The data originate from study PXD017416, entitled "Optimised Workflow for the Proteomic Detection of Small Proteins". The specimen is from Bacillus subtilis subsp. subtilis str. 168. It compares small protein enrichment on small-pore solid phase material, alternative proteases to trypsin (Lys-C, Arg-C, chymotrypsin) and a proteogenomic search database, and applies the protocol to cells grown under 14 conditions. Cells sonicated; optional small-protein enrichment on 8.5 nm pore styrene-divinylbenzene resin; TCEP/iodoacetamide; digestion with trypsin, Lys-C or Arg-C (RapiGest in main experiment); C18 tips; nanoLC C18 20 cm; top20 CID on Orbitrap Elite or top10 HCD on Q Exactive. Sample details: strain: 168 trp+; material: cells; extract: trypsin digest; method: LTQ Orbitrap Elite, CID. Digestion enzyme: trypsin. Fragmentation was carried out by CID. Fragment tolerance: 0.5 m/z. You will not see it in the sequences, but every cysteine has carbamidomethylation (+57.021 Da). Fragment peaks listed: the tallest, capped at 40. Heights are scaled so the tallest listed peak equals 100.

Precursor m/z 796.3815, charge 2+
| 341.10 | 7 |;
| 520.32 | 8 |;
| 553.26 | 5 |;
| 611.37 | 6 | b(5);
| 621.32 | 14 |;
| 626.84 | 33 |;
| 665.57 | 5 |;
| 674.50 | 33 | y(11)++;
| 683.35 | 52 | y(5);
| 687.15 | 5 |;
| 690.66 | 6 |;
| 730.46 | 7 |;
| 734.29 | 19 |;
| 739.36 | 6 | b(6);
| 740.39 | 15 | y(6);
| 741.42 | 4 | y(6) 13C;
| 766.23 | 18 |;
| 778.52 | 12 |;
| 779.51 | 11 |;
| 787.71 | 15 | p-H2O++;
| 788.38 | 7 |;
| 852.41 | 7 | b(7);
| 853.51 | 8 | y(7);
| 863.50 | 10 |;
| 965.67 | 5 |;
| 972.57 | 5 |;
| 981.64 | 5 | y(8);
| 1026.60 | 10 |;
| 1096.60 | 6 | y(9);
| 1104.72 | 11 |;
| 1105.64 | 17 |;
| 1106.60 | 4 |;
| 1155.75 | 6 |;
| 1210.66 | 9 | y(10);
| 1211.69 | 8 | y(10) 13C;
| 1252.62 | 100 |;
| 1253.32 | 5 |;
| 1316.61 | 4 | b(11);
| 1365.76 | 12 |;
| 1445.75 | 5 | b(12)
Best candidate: [Delta:H(2)C(2)]-AFHNDQLGPFYEK, probability 0.80
Measured neutral mass: 1590.748 Da